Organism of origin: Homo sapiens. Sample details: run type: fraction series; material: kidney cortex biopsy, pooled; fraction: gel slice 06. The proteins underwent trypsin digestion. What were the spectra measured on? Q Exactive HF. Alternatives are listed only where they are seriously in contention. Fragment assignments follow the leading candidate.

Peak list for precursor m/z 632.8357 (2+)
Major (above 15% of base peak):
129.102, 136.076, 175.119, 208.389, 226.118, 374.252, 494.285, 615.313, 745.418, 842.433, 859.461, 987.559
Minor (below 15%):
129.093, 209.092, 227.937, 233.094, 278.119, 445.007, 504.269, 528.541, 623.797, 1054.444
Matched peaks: 136.076: Y immonium; 175.119: y1; 374.252: y3; 494.285: y8²⁺; 745.418: y6; 842.433: y7-NH3; 859.461: y7; 987.559: y8
Proposed sequence: YNKNLEEAKR
Chance of being right: 99%
Mods: none; Monoisotopic mass: 1263.6571 Da; Mass error: -0.2 ppm; Intensity explained: 52%; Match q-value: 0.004; Protein's organism: Homo sapiens; Residues whose order the peaks leave open: Y1-N2, L5-E7, A8-K9